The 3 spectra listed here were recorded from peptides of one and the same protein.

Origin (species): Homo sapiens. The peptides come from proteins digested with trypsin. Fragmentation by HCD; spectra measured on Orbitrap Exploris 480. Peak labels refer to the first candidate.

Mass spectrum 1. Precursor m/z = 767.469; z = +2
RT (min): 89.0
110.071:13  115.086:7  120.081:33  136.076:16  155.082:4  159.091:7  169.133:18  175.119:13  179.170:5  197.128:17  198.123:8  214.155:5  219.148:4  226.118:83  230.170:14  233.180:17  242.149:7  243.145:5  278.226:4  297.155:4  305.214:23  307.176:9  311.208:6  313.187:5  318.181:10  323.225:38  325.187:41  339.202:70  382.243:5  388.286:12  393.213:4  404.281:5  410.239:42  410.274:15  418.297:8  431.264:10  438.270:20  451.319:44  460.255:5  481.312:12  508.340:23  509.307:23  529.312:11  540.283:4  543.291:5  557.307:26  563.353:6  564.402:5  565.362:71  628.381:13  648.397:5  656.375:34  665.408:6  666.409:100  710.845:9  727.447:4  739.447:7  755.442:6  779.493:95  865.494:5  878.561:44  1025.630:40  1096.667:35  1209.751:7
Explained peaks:
451.319  y1
508.340  y2
565.362  y3
666.409  y4
779.493  y5
878.561  y6
1025.630  y7
1096.667  y8
1209.751  y9
197.128  b2
325.187  b3
438.270  b4
509.307  b5
656.375  b6
755.442  b7
648.397  y4-H2O
307.176  b3-H2O
169.133  a2
410.274  a4
481.312  a5
628.381  a6
727.447  a7
198.123  internal-PQ-CO
214.155  internal-QI-CO
226.118  internal-PQ
242.149  internal-QI
313.187  internal-QIA
318.181  internal-AFV
339.202  internal-PQI
410.239  internal-PQIA
431.264  internal-IAFV
460.255  internal-QIAF
557.307  internal-PQIAF
120.081  Imm-F
305.214  tag ion
Candidate: VPQIAFVITGGK(+304.21)
Confidence: very high

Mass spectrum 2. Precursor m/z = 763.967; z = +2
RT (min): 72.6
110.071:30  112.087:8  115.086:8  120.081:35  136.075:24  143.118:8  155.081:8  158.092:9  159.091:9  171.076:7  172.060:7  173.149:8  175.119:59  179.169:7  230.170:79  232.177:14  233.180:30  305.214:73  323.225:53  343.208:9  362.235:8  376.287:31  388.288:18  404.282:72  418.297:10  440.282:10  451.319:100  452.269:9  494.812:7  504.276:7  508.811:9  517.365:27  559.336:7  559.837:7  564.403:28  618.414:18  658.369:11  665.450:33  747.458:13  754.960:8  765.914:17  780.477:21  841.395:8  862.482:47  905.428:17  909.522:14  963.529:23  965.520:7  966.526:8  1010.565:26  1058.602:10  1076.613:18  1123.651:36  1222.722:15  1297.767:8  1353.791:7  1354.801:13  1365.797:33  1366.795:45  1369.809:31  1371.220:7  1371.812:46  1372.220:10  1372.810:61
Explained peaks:
451.319  y1
564.403  y2
665.450  y3
780.477  y4
909.522  y5
1010.565  y6
1123.651  y7
404.282  b1
517.365  b2
618.414  b3
747.458  b4
862.482  b5
963.529  b6
1076.613  b7
1058.602  b7-H2O
376.287  a1
754.960  p-H2O++
305.214  tag ion
Candidate: (+304.21)-VLTEDTLK(+304.21)
Confidence: very high

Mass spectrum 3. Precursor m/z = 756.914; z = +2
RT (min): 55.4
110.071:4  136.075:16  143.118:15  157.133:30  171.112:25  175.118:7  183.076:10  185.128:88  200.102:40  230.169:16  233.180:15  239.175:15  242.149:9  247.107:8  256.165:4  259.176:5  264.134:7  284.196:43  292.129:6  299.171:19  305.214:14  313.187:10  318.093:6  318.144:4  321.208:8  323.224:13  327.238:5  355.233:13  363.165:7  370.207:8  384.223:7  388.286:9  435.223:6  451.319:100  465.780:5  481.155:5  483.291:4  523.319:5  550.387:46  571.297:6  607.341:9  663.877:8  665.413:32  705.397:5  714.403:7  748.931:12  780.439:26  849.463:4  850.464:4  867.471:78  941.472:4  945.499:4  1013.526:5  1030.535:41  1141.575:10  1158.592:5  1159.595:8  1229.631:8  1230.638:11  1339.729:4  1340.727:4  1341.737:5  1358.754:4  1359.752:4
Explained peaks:
451.319  y1
550.387  y2
665.413  y3
780.439  y4
867.471  y5
1030.535  y6
1158.592  y7
1229.631  y8
185.128  b2
284.196  b3
355.233  b4
483.291  b5
849.463  y5-H2O
1141.575  y7-NH3
157.133  a2
327.238  a4
143.118  internal-AV-CO
171.112  internal-AV
200.102  internal-AQ
242.149  internal-AVA
264.134  internal-QY-CO
292.129  internal-QY
299.171  internal-VAQ
318.093  internal-SDD
363.165  internal-AQY
370.207  internal-AVAQ
481.155  internal-YSDD
136.075  Imm-Y
305.214  tag ion
850.464  y5-H2O iso1
1230.638  y8 iso1
Candidate: IAVAQYSDDVK(+304.21)
Confidence: very high

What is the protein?
Collagen alpha-3(VI) chain (COL6A3, P12111).